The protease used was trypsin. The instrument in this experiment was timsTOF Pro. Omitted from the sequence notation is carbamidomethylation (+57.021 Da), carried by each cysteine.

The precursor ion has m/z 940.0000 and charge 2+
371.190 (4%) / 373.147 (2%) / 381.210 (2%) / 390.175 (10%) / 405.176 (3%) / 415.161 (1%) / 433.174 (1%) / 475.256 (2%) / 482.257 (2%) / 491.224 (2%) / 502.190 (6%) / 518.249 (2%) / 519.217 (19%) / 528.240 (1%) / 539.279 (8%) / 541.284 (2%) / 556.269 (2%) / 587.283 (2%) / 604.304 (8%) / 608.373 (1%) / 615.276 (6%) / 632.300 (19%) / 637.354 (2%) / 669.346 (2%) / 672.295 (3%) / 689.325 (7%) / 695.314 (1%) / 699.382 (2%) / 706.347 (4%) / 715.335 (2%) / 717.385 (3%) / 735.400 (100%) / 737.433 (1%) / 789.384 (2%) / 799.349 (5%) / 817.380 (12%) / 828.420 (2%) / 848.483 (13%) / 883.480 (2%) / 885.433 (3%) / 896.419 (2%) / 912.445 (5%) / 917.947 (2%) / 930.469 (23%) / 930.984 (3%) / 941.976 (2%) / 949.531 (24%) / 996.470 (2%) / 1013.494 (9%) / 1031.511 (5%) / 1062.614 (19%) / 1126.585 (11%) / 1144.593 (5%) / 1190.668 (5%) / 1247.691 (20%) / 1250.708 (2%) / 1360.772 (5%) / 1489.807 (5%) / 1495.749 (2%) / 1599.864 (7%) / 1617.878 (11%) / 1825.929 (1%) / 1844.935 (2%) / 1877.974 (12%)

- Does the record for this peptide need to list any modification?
  No modification to report.

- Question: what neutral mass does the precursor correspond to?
  Using (m/z − 1.00728) × 2, the mass is 1877.985 Da.

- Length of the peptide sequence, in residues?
  Its length is 17 residues.

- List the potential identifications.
  NFQELGQITIPVGTFSK, probability 99%

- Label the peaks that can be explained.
  381.210 (y3+); 482.257 (y4+); 539.279 (y5+); 735.400 (y7+); 848.483 (y8+); 949.531 (y9+); 1062.614 (y10+); 1190.668 (y11+); 1247.691 (y12+); 1360.772 (y13+); 1489.807 (y14+); 1617.878 (y15+); 390.175 (b3+); 519.217 (b4+); 632.300 (b5+); 689.325 (b6+); 817.380 (b7+); 930.469 (b8+); 1031.511 (b9+); 1144.593 (b10+); 717.385 (y7-H2O+); 1599.864 (y15-H2O+); 373.147 (b3-NH3+); 502.190 (b4-NH3+); 615.276 (b5-NH3+); 672.295 (b6-NH3+); 912.445 (b8-H2O+); 1013.494 (b9-H2O+); 1126.585 (b10-H2O+); 491.224 (a4+); 604.304 (a5+); 789.384 (a7+); 930.984 (prec-H2O++); 371.190 (QEL internal); 405.176 (FQE internal)

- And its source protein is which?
  NTR domain-containing protein (LOC116065087, A0A8D0A7E9, Sander lucioperca), residues 83 to 99.

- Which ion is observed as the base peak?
  The peak at m/z 735.400 is y7+: the last 7 residues (PVGTFSK), charge 1+.